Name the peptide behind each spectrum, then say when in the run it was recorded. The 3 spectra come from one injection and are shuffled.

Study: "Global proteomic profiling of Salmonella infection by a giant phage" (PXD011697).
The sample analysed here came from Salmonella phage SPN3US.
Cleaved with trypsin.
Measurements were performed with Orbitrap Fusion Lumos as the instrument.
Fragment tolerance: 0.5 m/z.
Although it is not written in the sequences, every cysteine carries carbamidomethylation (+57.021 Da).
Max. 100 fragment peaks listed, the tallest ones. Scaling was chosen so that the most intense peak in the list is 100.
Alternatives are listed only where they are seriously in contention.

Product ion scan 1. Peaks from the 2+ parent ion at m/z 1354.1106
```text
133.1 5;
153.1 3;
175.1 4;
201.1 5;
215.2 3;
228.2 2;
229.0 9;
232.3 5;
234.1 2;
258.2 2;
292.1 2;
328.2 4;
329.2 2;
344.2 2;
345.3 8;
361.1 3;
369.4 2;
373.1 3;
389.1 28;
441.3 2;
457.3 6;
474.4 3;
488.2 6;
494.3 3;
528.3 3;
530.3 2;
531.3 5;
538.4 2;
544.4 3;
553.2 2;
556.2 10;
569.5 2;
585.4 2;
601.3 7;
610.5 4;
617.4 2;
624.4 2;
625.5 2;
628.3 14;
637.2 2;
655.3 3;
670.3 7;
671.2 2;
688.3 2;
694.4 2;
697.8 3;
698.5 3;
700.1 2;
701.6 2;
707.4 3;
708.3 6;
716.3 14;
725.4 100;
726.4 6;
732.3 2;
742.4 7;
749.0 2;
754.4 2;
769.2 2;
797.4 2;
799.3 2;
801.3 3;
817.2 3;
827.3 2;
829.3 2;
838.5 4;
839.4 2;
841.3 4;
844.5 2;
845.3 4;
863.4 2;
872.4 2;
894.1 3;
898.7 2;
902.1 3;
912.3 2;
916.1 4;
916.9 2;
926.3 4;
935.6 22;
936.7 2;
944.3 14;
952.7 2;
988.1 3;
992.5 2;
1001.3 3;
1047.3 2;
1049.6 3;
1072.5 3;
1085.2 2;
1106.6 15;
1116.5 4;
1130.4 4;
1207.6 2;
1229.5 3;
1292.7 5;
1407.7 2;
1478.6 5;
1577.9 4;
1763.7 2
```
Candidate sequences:
  PMCPDDEVWVADADGNPLPPGEIGR [99%]
Fragment matches: y7 = 725.4, b3 = 389.1, y9 = 935.6, y11 = 1106.6, b6 = 716.3, b8 = 944.3, y6 = 628.3, b2 = 229.0, y3 = 345.3, b5 = 601.3, y7-NH3 = 708.3, y4-NH3 = 457.3, y7 M+1 = 726.4, y5 = 531.3, y15 = 1478.6, y2 = 232.3, a2 = 201.1, y13 = 1292.7, b9 = 1130.4, y1 = 175.1, y6-H2O = 610.5, y3-NH3 = 328.2, b8-H2O = 926.3, y16 = 1577.9, y8 = 838.5, b7 = 845.3, a3 = 361.1, a7 = 817.2, y7-H2O = 707.4, y4 = 474.4, b10 = 1229.5, y10 = 1049.6, y2-NH3 = 215.2, b7-H2O = 827.3, a6 = 688.3, y8 M+1 = 839.4, y9 M+1 = 936.7
tR = 76.7 min

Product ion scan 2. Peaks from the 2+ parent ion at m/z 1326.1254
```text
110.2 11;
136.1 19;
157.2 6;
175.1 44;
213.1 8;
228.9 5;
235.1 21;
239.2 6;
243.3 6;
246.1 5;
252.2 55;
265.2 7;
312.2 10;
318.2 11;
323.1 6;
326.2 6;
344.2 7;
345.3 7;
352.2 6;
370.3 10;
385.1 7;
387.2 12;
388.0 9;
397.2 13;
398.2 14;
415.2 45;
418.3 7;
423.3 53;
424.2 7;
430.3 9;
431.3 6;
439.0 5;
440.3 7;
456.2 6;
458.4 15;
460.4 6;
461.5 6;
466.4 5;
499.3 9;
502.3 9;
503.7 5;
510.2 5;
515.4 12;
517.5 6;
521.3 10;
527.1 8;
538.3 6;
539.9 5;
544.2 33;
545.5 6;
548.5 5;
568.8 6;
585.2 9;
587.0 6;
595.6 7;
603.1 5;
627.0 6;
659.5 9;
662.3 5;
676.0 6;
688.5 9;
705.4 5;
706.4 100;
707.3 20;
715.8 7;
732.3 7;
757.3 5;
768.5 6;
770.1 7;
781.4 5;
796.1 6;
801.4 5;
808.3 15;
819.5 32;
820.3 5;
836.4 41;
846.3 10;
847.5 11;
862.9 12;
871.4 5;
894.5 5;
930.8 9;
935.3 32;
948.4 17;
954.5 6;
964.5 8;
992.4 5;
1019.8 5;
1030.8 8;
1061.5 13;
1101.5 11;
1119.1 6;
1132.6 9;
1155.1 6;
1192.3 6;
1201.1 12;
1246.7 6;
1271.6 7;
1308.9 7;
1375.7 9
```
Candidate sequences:
  NHYEYEVGHFENALEIPADTFR [90%]
Fragment matches: y6 = 706.4, b2 = 252.2, y3 = 423.3, b3 = 415.2, y1 = 175.1, b6 = 836.4, b4 = 544.2, y7 = 819.5, b7 = 935.3, b2-NH3 = 235.1, b5 = 707.3, imm(Y) = 136.1, y8 = 948.4, a6 = 808.3, b3-NH3 = 398.2, b3-H2O = 397.2, y9 = 1061.5, a3 = 387.2, a9 = 1101.5, imm(H) = 110.2, y4-NH3 = 521.3, y12 = 1375.7, y10 = 1132.6, y12²⁺ = 688.5, b4-NH3 = 527.1, a8 = 964.5, y3 M+1 = 424.2, y1-H2O = 157.2, y19²⁺ = 1119.1, y11 = 1246.7, y4 = 538.3, b8 = 992.4, y7 M+1 = 820.3, y7-H2O = 801.4
tR = 79.2 min

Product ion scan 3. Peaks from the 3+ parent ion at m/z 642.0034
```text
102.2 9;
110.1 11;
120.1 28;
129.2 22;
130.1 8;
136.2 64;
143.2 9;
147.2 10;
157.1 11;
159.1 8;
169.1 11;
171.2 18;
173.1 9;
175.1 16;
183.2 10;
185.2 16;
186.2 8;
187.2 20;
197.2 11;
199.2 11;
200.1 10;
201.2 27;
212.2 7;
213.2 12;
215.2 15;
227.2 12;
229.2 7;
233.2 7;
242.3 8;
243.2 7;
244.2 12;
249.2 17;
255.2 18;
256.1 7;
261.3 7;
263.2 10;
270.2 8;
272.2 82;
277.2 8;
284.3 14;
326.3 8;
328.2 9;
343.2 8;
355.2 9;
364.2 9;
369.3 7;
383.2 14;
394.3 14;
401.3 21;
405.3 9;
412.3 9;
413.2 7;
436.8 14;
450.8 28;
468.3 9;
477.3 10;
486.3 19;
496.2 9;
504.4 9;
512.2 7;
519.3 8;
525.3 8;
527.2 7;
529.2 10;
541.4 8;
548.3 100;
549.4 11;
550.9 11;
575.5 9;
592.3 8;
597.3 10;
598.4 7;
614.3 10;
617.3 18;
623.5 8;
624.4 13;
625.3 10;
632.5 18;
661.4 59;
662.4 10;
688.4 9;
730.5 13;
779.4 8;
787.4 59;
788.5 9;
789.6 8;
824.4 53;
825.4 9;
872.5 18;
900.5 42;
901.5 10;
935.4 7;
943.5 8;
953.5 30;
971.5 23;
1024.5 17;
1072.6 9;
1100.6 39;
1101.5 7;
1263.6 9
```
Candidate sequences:
  TFRPDIGLAEYLFEPR [99%]
Fragment matches: y4 = 548.3, y2 = 272.2, imm(Y) = 136.2, b7 = 787.4, y5 = 661.4, y6 = 824.4, b8 = 900.5, b10 = 1100.6, y7 = 953.5, imm(F) = 120.1, b8²⁺ = 450.8, y3²⁺ = 201.2, b9 = 971.5, y3 = 401.3, b9²⁺ = 486.3, b11²⁺ = 632.5, b5 = 617.3, b2 = 249.2, y8 = 1024.5, y1 = 175.1, b7²⁺ = 394.3, y3-H2O = 383.2, b6 = 730.5, y4 M+1 = 549.4, y1-H2O = 157.1, b10²⁺ = 550.9, b8 M+1 = 901.5, y7²⁺ or b9-H2O²⁺ = 477.3, y5 M+1 = 662.4, b3 = 405.3, y6 M+1 = 825.4, b11 = 1263.6, b7 M+1 = 788.5, b11-H2O²⁺ = 623.5, b10 M+1 = 1101.5, y7-H2O = 935.4
tR = 91.3 min